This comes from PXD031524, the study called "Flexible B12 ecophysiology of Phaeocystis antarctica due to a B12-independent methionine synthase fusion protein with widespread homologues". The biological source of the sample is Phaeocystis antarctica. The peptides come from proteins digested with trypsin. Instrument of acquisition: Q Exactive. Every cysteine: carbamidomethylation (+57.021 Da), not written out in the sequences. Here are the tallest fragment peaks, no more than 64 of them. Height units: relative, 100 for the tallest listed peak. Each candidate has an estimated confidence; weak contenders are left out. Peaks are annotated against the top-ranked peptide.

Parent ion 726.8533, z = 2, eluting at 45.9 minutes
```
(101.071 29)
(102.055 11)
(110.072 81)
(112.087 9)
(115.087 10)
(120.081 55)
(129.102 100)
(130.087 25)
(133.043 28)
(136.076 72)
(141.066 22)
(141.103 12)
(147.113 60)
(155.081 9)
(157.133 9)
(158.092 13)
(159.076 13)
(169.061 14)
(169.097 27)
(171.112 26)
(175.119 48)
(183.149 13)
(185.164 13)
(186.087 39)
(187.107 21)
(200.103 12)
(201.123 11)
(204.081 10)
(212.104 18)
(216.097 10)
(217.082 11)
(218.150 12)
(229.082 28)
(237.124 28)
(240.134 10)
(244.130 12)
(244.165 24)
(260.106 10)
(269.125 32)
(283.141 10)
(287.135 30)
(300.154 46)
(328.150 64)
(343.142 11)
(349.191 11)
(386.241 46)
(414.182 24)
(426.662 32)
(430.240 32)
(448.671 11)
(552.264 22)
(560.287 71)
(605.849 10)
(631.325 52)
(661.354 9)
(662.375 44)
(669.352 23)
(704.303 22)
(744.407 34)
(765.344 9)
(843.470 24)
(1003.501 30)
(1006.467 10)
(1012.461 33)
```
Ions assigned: 147.113 [y1 +K] | 218.150 [y2 +A] | 349.191 [y3 +M] | 560.287 [y5 +PN] | 631.325 [y6 +A] | 744.407 [y7 +I] | 843.470 [y8 +V] | 1003.501 [y9 +C] | 186.087 [b2 +AN] | 287.135 [b3 +T] | 129.102 [y1-18] | 130.087 [y1-17] | 201.123 [y2-17] | 169.061 [b2-17] | 269.125 [b3-18] | 158.092 [a2] | 283.141 [internal-APN] | 343.142 [internal-PNM] | 414.182 [internal-APNM] | 133.043 [immonium C(cam)] | 136.076 [immonium Y]
Candidate: ANTYCVIAPNMAK (confidence 99%)
Monoisotopic mass: 1451.6901 Da | Matched intensity: 42% | Cleavages seen: 10 of 12 | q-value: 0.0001 | Source protein: 4-hydroxy-tetrahydrodipicolinate reductase (PANT1444_LOCUS11339, A0A7S0ER89) | Protein positions: 147-159